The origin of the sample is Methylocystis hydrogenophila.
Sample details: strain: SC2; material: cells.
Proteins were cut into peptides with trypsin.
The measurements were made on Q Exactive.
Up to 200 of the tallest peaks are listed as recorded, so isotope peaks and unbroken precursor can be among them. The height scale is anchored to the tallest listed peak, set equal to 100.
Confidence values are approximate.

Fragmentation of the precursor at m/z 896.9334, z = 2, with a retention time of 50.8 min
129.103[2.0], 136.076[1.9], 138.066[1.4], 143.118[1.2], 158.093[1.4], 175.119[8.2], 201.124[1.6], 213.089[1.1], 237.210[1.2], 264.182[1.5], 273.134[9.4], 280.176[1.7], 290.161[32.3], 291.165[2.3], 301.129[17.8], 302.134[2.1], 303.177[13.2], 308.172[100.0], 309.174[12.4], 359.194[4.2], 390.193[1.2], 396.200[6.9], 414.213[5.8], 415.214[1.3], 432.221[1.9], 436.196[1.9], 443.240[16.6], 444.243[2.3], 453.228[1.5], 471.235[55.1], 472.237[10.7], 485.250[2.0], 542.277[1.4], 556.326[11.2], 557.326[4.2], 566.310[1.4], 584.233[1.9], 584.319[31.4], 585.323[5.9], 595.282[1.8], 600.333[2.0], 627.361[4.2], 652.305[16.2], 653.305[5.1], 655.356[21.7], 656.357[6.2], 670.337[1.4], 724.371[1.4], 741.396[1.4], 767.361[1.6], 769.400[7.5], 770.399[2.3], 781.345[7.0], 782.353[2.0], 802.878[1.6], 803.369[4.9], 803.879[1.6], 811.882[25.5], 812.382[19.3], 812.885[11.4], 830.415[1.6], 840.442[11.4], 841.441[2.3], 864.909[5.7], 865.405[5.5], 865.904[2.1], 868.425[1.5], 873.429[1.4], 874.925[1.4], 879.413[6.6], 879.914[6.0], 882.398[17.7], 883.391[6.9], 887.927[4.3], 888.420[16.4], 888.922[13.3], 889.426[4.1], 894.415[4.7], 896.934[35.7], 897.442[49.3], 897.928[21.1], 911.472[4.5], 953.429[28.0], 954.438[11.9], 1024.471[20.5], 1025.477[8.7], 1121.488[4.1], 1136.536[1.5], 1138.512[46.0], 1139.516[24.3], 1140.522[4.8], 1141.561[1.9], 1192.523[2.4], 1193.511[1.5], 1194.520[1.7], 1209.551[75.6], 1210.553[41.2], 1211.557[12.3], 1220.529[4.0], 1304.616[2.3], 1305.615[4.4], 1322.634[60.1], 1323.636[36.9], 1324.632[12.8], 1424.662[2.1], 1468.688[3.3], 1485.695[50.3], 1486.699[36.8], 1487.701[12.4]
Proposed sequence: GLHYLANAATEGYEGAR (confidence 99%)
Modified residues: none
Chemical formula: C78H117N23O26
Calculated mass: 1791.8540 Da
Error: -1.0 ppm
Intensity explained: 91%
Bonds covered: 15 of 16
Order taken from the database: G15-A16
Fragment matches:
imm Y	136.08
a2	143.12
y1-NH3	158.09
y1	175.12
internal HY-CO	273.13
a3	280.18
b3-H2O	290.16
b3-H2O M+1	291.17
internal HY	301.13
internal ATE	302.13
y3	303.18
b3	308.17
b3 M+1	309.17
y4-H2O	414.21
y4-H2O M+1	415.21
y4	432.22
a4	443.24
a4 M+1	444.24
b4-H2O	453.23
b4	471.24
b4 M+1	472.24
internal HYLA	485.25
a5	556.33
a5 M+1	557.33
b5-H2O	566.31
b5	584.32
b5 M+1	585.32
y5	595.28
a6	627.36
y6	652.31
y6 M+1	653.31
b6	655.36
b6 M+1	656.36
b7	769.40
b7 M+1	770.40
y7	781.35
y7 M+1	782.35
y15-H2O^2	802.88
y15-NH3^2	803.37
y15^2	811.88
y15^2 M+1	812.38
y15^2 M+2	812.89
b8	840.44
b8 M+1	841.44
y16^2	868.43
y8	882.40
p-H2O^2	887.93
p-NH3^2	888.42
p-NH3^2 M+1	888.92
p-NH3^2 M+2	889.43
p^2	896.93
p^2 M+1	897.44
b9	911.47
y9	953.43
y9 M+1	954.44
y10	1024.47
y10 M+1	1025.48
y11-NH3	1121.49
y11	1138.51
y11 M+1	1139.52
y11 M+2	1140.52
b11	1141.56
y12-NH3	1192.52
y12	1209.55
y12 M+1	1210.55
y12 M+2	1211.56
y13-H2O	1304.62
y13-NH3	1305.62
y13	1322.63
y13 M+1	1323.64
y13 M+2	1324.63
y14	1485.70
y14 M+1	1486.70
y14 M+2	1487.70